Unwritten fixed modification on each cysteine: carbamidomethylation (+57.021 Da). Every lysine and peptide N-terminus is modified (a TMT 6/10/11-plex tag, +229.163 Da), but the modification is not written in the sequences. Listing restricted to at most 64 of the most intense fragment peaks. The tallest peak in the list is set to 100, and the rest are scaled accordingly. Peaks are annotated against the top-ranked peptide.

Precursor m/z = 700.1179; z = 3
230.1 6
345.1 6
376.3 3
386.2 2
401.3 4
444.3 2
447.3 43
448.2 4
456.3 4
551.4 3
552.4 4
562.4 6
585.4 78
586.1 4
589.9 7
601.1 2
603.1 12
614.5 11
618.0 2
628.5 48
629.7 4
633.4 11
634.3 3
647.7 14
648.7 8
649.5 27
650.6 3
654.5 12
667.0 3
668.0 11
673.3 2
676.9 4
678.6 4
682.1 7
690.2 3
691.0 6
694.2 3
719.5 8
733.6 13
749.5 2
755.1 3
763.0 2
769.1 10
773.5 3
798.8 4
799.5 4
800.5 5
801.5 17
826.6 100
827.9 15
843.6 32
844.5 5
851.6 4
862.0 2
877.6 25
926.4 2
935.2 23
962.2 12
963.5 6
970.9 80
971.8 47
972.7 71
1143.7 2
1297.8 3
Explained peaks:
y1 +K	376.3
y2 +A	447.3
y3 +D	562.4
y4 +A	633.4
y6 +PI	843.6
y7++ +K	601.1
y8 +P	1297.8
y8++	649.5
y9++ +K	827.9
y10++ +V	877.6
y10+++	585.4
b1 +D	345.1
b2 +V	444.3
b3 +K	801.5
b5++ +PK	628.5
b6++ +P	676.9
b7++ +I	733.6
b8++ +A	769.1
b9++ +D	826.6
b10++ +A	862.0
b6-H2O++	668.0
a3	773.5
y2 13C	448.2
y4 13C	634.3
y6 13C	844.5
Suggested sequence: DVKPKPIADAK
Certainty: 0.99
Modified residues: only the fixed ones; Monoisotopic mass: 2097.3333 Da; Precursor error: -0.7 ppm; Intensity explained: 54%; From protein: Microtubule-associated protein 4 (MAP4, P27816); Residues: 770-780; Order not shown by the fragments: none

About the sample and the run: The sample comes from Homo sapiens. Sample conditions: fraction: 17. For digestion, trypsin was used. The instrument was Orbitrap Fusion Lumos, and the fragmentation method was CID. Fragment m/z values are accurate only to about 0.5.